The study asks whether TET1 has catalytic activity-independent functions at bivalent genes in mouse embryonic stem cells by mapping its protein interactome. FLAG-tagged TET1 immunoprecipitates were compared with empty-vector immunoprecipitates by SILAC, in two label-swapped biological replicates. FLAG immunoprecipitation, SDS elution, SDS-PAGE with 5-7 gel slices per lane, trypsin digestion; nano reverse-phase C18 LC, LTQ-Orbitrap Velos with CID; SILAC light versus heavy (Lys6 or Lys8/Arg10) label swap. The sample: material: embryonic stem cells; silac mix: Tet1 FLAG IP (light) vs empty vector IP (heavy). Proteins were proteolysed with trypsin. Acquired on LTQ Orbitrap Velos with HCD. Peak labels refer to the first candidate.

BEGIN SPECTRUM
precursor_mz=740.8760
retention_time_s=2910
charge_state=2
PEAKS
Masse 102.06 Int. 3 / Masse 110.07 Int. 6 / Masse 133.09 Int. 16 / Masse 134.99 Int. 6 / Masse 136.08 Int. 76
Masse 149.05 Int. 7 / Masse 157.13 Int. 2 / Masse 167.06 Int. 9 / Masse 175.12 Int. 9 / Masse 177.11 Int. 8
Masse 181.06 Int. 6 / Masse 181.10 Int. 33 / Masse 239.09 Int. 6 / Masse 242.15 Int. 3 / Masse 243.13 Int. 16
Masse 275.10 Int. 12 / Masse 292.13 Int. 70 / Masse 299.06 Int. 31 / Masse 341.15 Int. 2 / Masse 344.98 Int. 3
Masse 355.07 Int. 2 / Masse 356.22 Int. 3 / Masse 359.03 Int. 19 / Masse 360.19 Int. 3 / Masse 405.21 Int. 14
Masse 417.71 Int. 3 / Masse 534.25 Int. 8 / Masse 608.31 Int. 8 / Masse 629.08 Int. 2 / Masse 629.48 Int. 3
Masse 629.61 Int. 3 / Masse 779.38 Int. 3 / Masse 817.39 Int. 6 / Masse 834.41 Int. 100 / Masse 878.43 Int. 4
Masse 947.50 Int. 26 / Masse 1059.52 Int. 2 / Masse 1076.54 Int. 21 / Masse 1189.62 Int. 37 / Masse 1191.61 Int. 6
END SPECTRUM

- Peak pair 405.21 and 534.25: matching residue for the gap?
  A difference of 129.04 is observed; it matches glutamate (E), residue mass 129.04.

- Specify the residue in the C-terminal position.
  The residue is arginine (R).

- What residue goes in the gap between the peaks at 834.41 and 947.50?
  Delta = 113.09; match: leucine or isoleucine (L/I) (residue mass 113.08).

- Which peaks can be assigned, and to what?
  175.12 (y1), 608.31 (y5), 834.41 (y7), 417.71 (y7²⁺), 947.50 (y8), 1076.54 (y9), 1189.62 (y10), 292.13 (b2), 405.21 (b3), 534.25 (b4), 817.39 (y7-NH3), 1059.52 (y9-NH3), 275.10 (b2-NH3), 242.15 (internal-QL), 243.13 (internal-LE), 341.15 (internal-PEN), 356.22 (internal-LEI), 102.06 (imm. E), 136.08 (imm. Y)

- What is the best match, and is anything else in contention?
  YQLEIPENFATR (high, 99%)

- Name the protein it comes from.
  DNA mismatch repair protein Msh6 (Msh6, P54276), residues 974 to 985.